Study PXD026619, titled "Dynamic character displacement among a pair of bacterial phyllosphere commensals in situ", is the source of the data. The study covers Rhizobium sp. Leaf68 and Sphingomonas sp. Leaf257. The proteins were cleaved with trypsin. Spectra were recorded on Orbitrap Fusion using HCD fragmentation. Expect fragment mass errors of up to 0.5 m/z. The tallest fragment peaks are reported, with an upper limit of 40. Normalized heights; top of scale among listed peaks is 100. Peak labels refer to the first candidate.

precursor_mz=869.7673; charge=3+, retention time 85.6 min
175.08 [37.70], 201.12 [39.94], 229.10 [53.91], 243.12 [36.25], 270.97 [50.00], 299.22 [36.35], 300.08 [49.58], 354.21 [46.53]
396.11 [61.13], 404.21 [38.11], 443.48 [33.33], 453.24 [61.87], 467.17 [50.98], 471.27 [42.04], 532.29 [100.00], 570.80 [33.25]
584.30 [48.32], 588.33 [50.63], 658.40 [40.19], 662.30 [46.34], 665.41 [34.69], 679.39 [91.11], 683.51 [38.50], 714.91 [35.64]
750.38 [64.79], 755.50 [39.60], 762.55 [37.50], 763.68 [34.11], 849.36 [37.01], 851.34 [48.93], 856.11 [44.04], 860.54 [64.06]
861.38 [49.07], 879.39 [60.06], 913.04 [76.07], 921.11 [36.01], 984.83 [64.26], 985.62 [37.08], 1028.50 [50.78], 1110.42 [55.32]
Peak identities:
| m/z | ion |
|---|---|
| 175.08 | y1 |
| 243.12 | a3 |
| 404.21 | y4 |
| 453.24 | b5-H2O |
| 471.27 | b5 |
| 532.29 | y6 |
| 584.30 | b6 |
| 665.41 | b7-H2O |
| 679.39 | y7 |
| 683.51 | b7 |
| 750.38 | y8 |
| 879.39 | y9 |
| 1110.42 | y11 |
Best candidate: AAQTVIVTGAESGIGAAC[+57.0215]AEAFGATGAR
How sure: fairly confident
PTMs: carbamidomethylation on C18
Monoisotopic mass: 2606.2759 Da
Explained intensity: 36%
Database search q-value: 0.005
Observed mass: 2606.280 Da